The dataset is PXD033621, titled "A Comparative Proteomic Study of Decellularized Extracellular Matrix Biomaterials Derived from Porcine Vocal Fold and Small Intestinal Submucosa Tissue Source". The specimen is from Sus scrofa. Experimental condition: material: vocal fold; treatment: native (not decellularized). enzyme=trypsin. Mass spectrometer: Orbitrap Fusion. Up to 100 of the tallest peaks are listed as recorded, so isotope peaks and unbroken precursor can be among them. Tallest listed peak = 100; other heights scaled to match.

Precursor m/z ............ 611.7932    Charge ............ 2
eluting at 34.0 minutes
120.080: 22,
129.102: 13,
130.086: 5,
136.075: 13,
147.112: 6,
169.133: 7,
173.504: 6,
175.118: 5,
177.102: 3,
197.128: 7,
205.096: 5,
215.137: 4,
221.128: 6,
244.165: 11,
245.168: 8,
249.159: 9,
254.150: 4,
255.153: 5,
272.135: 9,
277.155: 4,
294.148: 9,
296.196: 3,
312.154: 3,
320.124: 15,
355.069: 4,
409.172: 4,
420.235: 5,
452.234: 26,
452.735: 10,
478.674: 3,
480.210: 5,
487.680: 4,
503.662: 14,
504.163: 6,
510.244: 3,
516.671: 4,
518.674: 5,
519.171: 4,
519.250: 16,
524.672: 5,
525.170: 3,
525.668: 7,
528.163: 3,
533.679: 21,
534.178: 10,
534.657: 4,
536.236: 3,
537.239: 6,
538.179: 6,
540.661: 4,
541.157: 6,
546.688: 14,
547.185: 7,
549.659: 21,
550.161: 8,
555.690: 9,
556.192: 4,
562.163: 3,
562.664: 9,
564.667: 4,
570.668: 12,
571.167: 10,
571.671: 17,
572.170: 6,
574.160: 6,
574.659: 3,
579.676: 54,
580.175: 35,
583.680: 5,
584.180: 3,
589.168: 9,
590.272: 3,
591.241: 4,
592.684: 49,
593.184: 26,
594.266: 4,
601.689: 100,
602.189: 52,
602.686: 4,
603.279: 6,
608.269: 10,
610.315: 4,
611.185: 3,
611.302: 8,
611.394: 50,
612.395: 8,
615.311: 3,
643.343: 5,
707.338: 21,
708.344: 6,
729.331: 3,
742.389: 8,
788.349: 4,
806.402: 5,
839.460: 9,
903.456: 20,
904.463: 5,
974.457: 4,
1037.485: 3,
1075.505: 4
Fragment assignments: y1 at 147.112, y2 at 294.148, y3 at 409.172, y4 at 480.210, y5 at 608.269, y6 at 707.338, y7 at 806.402, y8 at 903.456, y8(2+) at 452.234, y10 at 1075.505, b2 at 205.096, b3 at 320.124, b6 at 615.311, y1-H2O at 129.102, y1-NH3 at 130.086, y5-NH3 at 591.241, y6-CH4SO at 643.343, y8-CH4SO at 839.460, y8-CH4SO(2+) at 420.235, a2 at 177.102, p-NH3(2+) at 603.279, internal PVV at 296.196, internal DPV at 312.154, internal PVVQAD at 610.315, F immonium at 120.080, y8(2+) isotope at 452.735, y6 isotope at 708.344, y8 isotope at 904.463
Match: FGDPVVQADM[Oxidation]K
Chance of being right: 99%
Formula: C53H83N13O18S
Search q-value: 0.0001
Order not fixed by the main ion series: none